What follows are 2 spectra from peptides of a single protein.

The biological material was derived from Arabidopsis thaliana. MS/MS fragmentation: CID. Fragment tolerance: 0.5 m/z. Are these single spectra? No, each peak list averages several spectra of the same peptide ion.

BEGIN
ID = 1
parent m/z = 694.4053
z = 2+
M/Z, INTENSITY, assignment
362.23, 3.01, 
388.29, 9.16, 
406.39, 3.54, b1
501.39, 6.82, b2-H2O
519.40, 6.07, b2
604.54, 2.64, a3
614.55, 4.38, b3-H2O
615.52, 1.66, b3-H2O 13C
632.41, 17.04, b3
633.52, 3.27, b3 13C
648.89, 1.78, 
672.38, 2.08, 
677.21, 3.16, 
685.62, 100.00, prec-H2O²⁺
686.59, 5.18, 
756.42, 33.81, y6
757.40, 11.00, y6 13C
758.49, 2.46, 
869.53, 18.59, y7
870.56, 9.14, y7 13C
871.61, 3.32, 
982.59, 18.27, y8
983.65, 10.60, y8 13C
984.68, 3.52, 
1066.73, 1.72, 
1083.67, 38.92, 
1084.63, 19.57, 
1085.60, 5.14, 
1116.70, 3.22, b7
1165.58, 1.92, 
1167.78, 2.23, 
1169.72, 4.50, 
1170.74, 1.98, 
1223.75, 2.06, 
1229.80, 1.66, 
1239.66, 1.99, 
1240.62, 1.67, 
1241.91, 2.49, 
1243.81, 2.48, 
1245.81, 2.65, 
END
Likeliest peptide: [iTRAQ8plex]-TILPC[Carbamidomethyl]NLPR
Confidence in the match: 98%

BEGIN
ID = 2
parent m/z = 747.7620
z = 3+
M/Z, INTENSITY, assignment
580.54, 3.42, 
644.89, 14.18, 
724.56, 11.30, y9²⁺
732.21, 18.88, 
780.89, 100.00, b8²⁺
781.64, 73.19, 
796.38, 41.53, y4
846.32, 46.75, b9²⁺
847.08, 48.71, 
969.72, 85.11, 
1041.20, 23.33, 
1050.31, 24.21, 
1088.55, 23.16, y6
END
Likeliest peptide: [iTRAQ8plex]-K[iTRAQ8plex]GPYVYEDMVK[iTRAQ8plex]
Confidence in the match: 99%

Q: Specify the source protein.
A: Porphobilinogen deaminase, chloroplastic (HEMC, Q43316).

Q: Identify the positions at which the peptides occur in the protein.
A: TILPCNLPR (166-174), KGPYVYEDMVK (352-362).

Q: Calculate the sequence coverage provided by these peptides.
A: 20 of its 382 residues (5%).